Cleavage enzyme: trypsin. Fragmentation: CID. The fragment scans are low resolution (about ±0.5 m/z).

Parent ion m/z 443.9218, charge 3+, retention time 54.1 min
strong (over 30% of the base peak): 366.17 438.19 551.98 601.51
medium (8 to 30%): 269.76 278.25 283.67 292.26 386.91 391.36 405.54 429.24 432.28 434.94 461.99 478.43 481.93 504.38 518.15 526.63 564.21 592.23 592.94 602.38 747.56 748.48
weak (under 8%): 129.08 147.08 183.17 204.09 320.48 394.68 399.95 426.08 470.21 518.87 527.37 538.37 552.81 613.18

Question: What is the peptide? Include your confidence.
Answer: KVFAHGWILMK
Confidence: 99%

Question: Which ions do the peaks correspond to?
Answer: y1 (147.08), y2 (278.25), y3 (391.36), y4 (504.38), y6 (747.56), y8++ (478.43), y9++ (551.98), y10++ (601.51), b5++ (292.26), b9-H2O++ (518.15), precursor-H2O+++ (438.19), y6 isotope (748.48)

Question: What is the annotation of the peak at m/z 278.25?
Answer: Ion: y2. m/z: 278.25. Corresponds to the last 2 residues (MK), charge 1+.